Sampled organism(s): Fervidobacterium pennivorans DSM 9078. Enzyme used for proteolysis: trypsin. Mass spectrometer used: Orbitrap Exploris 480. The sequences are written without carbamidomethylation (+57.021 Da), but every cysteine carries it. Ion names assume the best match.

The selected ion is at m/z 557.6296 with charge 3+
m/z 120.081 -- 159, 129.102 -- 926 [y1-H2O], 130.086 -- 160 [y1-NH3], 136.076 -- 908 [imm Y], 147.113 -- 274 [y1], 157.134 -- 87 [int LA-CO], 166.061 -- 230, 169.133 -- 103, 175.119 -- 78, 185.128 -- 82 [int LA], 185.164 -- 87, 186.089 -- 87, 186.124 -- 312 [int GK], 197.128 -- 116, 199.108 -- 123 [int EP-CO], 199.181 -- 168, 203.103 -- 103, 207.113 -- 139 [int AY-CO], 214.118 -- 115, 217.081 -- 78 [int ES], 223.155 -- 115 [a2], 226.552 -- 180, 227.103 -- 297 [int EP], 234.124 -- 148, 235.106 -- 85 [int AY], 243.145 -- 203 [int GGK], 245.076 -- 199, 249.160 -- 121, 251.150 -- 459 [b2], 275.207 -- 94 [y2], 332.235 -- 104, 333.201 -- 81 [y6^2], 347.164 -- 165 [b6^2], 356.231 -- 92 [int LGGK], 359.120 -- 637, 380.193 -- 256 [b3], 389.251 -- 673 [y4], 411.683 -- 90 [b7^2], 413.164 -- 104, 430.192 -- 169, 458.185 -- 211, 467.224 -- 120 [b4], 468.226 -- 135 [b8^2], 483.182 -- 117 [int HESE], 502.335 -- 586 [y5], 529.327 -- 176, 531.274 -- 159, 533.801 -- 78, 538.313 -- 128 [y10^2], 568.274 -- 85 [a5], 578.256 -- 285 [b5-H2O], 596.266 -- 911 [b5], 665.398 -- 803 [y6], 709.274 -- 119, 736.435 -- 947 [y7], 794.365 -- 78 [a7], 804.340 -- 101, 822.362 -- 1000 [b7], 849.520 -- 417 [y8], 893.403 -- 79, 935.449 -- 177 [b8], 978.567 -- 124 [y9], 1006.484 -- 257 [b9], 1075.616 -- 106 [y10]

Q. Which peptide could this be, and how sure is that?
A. IHESEPELAYLGGKK
Confidence: confident, 99%
Competing matches: none in contention

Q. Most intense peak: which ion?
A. It is b7 at m/z 822.362: the first 7 residues (IHESEPE), charge 1+.

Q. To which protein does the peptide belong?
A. Glucose-6-phosphate isomerase (pgi, H9UDI4), residues 343 to 357.

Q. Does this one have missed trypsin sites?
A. Missed cleavages: 1; C-terminal to K14.